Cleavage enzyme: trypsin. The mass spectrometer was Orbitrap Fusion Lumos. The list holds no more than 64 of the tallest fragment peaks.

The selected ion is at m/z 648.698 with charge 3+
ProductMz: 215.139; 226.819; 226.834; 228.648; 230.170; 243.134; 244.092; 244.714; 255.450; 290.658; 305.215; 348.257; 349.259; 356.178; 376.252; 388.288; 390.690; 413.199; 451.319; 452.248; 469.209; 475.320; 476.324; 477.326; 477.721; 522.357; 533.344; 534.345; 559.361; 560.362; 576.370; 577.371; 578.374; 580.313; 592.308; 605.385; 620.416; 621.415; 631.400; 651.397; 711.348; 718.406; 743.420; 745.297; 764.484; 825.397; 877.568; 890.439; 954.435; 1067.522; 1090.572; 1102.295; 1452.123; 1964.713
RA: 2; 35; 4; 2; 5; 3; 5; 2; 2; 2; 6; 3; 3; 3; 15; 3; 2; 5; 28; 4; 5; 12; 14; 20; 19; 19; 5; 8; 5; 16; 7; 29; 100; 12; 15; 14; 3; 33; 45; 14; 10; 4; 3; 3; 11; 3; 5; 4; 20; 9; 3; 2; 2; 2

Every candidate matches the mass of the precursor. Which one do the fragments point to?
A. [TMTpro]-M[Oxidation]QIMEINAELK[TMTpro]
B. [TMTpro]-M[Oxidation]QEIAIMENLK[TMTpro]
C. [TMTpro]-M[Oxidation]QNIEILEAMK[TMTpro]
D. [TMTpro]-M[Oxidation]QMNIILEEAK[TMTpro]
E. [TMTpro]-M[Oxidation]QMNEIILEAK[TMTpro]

E, peptide [TMTpro]-M[Oxidation]QMNEIILEAK[TMTpro]. b and y ions matched to peaks: 4 for A, 3 for B, 3 for C, 8 for D and 11 for E.

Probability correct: 99%
Explained peaks: 451.319 y1, 522.357 y2, 651.397 y3, 764.484 y4, 877.568 y5, 452.248 b1, 580.313 b2, 711.348 b3, 825.397 b4, 954.435 b5, 1067.522 b6, 890.439 b5-CH4SO, 305.215 intact tag